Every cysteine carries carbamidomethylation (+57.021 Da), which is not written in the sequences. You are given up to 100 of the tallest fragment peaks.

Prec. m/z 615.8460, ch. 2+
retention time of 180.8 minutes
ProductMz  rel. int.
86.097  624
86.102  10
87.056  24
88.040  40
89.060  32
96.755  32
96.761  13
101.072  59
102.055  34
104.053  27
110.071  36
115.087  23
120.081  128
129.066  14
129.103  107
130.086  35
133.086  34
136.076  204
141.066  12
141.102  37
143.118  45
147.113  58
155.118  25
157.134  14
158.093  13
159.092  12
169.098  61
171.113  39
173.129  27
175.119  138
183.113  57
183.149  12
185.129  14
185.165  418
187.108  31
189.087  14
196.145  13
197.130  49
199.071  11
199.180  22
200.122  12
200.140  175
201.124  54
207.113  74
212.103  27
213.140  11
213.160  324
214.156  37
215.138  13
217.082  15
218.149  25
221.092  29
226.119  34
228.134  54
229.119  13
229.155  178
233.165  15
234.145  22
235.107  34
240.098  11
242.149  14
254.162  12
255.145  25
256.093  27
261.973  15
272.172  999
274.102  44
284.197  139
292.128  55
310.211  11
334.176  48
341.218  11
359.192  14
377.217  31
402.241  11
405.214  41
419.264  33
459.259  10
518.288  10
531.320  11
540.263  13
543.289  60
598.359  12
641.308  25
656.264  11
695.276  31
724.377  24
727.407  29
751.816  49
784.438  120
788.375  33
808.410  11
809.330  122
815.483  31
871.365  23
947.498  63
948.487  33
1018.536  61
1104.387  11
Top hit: LVAYGIAGVDPR
Conf.: almost certain, 99%
Modified residues: none
Calculated mass: 1229.6768 Da
Interpreted peaks:
175.119 → y1 +R
272.172 → y2 +P
543.289 → y5 +GVD
727.407 → y7 +IA
784.438 → y8 +G
947.498 → y9 +Y
1018.536 → y10 +A
213.160 → b2 +LV
284.197 → b3 +A
158.093 → y1-NH3
254.162 → y2-H2O
255.145 → y2-NH3
185.165 → a2
101.072 → int AG-CO
129.066 → int AG
143.118 → int VA-CO
157.134 → int IA-CO
171.113 → int VA
185.129 → int IA
207.113 → int AY-CO
221.092 → int YG
228.134 → int AGV
235.107 → int AY
242.149 → int GIA
292.128 → int AYG
334.176 → int VAY
341.218 → int IAGV
405.214 → int AYGI
86.097 → imm(L/I)
88.040 → imm(D)
136.076 → imm(Y)

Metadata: The sample was obtained from Trichoplax sp. H2. Sample details: material: whole animals. The digestion used trypsin. The spectra come from Q Exactive, and fragmentation was by HCD.